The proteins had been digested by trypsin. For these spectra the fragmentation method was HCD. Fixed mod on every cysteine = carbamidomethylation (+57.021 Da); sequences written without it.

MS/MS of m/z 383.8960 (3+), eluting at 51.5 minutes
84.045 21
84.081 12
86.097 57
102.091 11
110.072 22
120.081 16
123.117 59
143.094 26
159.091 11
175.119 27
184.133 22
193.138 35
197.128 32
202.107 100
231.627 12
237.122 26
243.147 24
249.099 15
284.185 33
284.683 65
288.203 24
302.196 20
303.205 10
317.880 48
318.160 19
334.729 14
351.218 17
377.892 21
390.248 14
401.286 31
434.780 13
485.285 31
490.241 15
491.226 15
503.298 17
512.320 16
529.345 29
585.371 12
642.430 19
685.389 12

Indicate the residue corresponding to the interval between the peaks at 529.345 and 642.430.
The match is leucine or isoleucine (L/I): gap 113.085, residue mass 113.084.

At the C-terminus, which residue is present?
Arginine [R].

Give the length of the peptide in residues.
9 residues in total.

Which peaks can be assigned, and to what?
84.045	immonium E-H2O
86.097	immonium L/I
110.072	immonium H
175.119	y1
288.203	y2
377.892	prec-H2O+++
390.248	y6++
401.286	y3
490.241	b4-H2O
491.226	b4-NH3
512.320	y4-NH3
529.345	y4
642.430	y5

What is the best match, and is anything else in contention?
QLEHLQLLR (confidence 99%)

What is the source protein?
Rab11 family-interacting protein 3 (Rab11fip3, Q8CHD8), residues 919 to 927.

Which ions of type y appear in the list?
y1, y2, y3, y4, y5 and y6.